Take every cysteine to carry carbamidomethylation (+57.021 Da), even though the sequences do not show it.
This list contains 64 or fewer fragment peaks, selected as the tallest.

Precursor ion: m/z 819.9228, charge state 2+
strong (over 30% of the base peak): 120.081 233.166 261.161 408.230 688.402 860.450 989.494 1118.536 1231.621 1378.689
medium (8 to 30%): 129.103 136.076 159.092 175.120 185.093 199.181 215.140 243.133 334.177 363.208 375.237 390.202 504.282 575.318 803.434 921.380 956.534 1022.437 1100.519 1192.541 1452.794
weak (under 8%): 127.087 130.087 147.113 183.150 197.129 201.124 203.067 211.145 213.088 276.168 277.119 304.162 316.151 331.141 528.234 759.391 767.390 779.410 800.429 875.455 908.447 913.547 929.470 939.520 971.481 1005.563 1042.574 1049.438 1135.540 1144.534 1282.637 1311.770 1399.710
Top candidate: FIFLEEGDIAEVTR
Est. probability: 0.99
PTMs: none; Share of listed intensity explained: 72%; Bond coverage: 12 of 13; Stretches of unproven order: F1-I2
Peak labels: 175.120: y1, 276.168: y2, 375.237: y3, 504.282: y4, 575.318: y5, 688.402: y6, 803.434: y7, 860.450: y8, 989.494: y9, 1118.536: y10, 1231.621: y11, 1378.689: y12, 261.161: b2, 408.230: b3, 971.481: y9-H2O, 1100.519: y10-H2O, 233.166: a2, 201.124: int(VT), 215.140: int(LE-CO), 243.133: int(LE), 390.202: int(FLE), 120.081: imm(F)

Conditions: Taxonomy: Enterobacter cloacae. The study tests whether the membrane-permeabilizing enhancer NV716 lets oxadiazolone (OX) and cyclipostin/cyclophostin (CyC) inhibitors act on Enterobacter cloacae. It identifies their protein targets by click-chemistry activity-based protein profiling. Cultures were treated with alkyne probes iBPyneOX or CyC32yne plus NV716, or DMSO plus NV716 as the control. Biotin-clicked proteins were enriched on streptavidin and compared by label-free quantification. Conditions of this sample: strain: ATCC 23355; material: cell lysate; extract: streptavidin enrichment of click-labelled proteins. Proteins were cut into peptides with trypsin. Recorded on Q Exactive Plus. Processing: isotope clusters collapsed and converted to charge 1; other peaks left as measured.